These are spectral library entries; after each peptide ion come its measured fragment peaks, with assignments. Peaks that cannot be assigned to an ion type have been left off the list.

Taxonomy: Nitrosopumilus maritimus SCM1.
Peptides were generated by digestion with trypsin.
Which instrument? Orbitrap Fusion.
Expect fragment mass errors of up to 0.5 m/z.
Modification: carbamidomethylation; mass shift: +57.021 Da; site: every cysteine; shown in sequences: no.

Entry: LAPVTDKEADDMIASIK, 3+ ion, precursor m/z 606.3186
m/z: 1093.6 | I: 0.083 "y10 iso1"; m/z: 1092.6 | I: 0.188 "y10"; m/z: 964.5 | I: 0.068 "y9 iso1"; m/z: 963.5 | I: 0.125 "y9"; m/z: 892.5 | I: 0.089 "y8"
m/z: 852.9 | I: 0.074 "y16++"; m/z: 816.9 | I: 0.420 "y15++"; m/z: 777.5 | I: 0.093 "y7"; m/z: 768.4 | I: 0.205 "y14++"; m/z: 760.3 | I: 0.072 "y7-NH3"
m/z: 718.9 | I: 0.591 "y13++"; m/z: 662.4 | I: 0.104 "y6"; m/z: 610.8 | I: 0.084 "y11++"; m/z: 545.3 | I: 1.000 "y15+++"; m/z: 531.4 | I: 0.077 "y5"
m/z: 418.3 | I: 0.154 "y4"; m/z: 347.3 | I: 0.110 "y3"; m/z: 185.1 | I: 0.183 "b2"; m/z: 157.1 | I: 0.204 "a2"; m/z: 147.1 | I: 0.096 "y1"
Posterior probability: 0.99